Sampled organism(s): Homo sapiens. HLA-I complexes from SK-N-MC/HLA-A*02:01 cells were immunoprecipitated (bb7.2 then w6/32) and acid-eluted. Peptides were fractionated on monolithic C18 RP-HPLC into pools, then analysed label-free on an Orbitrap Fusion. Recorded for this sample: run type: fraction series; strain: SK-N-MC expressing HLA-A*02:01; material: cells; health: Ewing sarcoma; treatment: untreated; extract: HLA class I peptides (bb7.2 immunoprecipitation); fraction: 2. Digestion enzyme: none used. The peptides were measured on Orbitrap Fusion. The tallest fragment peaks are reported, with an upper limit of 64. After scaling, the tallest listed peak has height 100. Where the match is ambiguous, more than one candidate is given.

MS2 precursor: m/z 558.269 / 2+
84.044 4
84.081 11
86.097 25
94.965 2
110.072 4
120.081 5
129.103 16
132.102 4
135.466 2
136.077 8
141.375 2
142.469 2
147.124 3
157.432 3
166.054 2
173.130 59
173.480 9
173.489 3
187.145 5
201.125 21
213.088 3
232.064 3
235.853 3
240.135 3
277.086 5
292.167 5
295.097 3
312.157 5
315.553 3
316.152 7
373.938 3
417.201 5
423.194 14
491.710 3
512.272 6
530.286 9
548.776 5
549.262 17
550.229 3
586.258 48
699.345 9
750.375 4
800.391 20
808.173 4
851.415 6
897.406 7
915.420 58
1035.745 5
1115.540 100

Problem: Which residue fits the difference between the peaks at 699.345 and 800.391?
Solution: Spacing 101.046 -> threonine (T), residue mass 101.048.

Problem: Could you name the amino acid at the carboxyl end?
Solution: It is methionine (M).

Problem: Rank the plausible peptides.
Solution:
* SLDTIYKEM(ox) 0.99

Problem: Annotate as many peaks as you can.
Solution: 84.044 [immonium E-H2O], 84.081 [immonium K-NH3], 86.097 [immonium L/I], 136.077 [immonium Y], 166.054 [y1], 173.130 [a2], 201.125 [b2], 277.086 [y2-H2O], 292.167 [int. YK], 295.097 [y2], 316.152 [b3], 417.201 [b4], 423.194 [y3], 512.272 [b5-H2O], 530.286 [b5], 549.262 [prec-H2O++], 586.258 [y4], 699.345 [y5], 800.391 [y6], 851.415 [y7-CH4SO], 897.406 [y7-H2O], 915.420 [y7], 1115.540 [prec]